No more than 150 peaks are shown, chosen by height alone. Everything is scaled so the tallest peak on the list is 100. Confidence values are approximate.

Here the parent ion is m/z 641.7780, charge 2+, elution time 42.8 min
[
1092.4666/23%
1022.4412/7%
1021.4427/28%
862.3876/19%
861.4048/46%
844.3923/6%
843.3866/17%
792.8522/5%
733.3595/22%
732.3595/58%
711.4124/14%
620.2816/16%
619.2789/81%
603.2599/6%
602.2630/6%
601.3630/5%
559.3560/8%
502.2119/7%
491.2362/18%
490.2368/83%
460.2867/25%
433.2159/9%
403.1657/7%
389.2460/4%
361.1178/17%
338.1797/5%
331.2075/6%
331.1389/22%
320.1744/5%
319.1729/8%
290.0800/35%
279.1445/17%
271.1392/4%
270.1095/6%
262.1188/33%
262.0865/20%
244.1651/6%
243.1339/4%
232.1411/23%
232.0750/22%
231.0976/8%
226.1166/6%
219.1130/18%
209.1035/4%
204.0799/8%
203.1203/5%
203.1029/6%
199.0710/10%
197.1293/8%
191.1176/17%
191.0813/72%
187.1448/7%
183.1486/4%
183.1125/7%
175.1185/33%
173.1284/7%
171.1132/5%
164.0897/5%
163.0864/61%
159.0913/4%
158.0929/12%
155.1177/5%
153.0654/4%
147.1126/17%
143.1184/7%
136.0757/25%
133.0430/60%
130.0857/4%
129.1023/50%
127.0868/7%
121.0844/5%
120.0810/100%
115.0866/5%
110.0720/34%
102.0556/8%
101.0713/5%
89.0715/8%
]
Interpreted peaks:
- Imm-E, 102.0556
- Imm-F, 120.0810
- Imm-F isotope, 121.0844
- Imm-C(cam), 133.0430
- y1-NH3, 158.0929
- a1, 163.0864
- a1 isotope, 164.0897
- y1, 175.1185
- b1, 191.0813
- int(AC(cam)-CO), 204.0799
- int(AC(cam)), 232.0750
- y2, 232.1411
- int(EL), 243.1339
- int(C(cam)E-CO), 262.0865
- b2, 262.1188
- int(C(cam)E), 290.0800
- y3, 319.1729
- int(AC(cam)E), 361.1178
- int(C(cam)EL), 403.1657
- y4, 433.2159
- y5, 490.2368
- y5 isotope, 491.2362
- y9-H2O++, 502.2119
- y6, 619.2789
- y6 isotope, 620.2816
- y7, 732.3595
- y7 isotope, 733.3595
- y8-H2O, 843.3866
- y8-H2O isotope, 844.3923
- y8, 861.4048
- y9, 1021.4427
- y9 isotope, 1022.4412
- y10, 1092.4666
Rank 1: (carb)-FAC(cam)ELEGNSGR
Confidence in the match: secure, 99%
Mods: carbamylation on the N-terminus and carbamidomethylation on C3 | Elemental formula: C51H79N17O20S | Calculated monoisotopic mass: 1281.5408 Da | Precursor error: +0.5 ppm | Cleavages seen: 10 of 10 | Source protein: Indolethylamine N-methyltransferase (INMT, O95050) | Residues: 113-123 | Species: Homo sapiens | Precursor neutral mass: 1281.541 Da | Stretches of unproven order: none

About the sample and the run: Source species: Homo sapiens. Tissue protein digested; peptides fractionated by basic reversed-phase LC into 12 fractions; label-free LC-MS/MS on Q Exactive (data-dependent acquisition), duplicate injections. Digested with trypsin. The fragments were produced by HCD.